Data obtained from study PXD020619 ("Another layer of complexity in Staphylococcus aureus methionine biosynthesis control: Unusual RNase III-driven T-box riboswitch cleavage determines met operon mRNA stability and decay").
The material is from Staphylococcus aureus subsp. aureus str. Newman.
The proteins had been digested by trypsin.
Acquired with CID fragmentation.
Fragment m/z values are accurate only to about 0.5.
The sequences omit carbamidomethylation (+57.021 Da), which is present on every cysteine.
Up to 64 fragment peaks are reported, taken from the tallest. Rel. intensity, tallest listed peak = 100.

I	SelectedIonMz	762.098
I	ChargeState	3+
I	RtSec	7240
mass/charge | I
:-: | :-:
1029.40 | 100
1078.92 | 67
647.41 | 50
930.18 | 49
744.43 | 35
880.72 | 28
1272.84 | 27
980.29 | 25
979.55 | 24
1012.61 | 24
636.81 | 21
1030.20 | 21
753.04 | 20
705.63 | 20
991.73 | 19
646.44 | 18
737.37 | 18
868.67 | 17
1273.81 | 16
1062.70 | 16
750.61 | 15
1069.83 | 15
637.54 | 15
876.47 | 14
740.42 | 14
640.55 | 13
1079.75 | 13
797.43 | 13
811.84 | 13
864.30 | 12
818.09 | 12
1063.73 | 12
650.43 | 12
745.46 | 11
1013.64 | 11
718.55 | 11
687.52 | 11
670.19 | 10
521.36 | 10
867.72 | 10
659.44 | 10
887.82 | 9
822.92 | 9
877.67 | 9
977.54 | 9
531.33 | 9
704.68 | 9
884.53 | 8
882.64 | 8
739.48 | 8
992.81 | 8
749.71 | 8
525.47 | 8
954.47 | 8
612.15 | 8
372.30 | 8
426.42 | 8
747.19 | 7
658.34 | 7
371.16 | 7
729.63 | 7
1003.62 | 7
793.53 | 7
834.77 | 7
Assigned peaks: b4 at 426.42 | y4 at 521.36 | b5 at 525.47 | b11^2 at 612.15 | b6 at 640.55 | b12^2 at 647.41 | y5 at 650.43 | b15^2 at 818.09 | y14^2 at 822.92 | y7 at 876.47 | y15^2 at 880.72 | b16^2 at 882.64 | b8 at 884.53 | y16^2 at 930.18 | y17^2 at 979.55 | y8 at 991.73 | y8+i at 992.81 | b9 at 1012.61 | b9+i at 1013.64 | y18^2 at 1029.40 | y9 at 1062.70 | y9+i at 1063.73 | b19^2 or y19-18^2 at 1069.83 | y19^2 at 1078.92 | y11 at 1272.84 | y11+i at 1273.81
Interpretation: KVVVVDDEKPIADILEFNLK 0.99
Modifications: none; Molecular formula: C105H174N24O32; Share of listed intensity explained: 55%; Bond coverage: 13 of 19; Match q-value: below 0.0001; Protein match: Transcriptional regulatory protein WalR (walR, A6QD57); Taxon: Staphylococcus aureus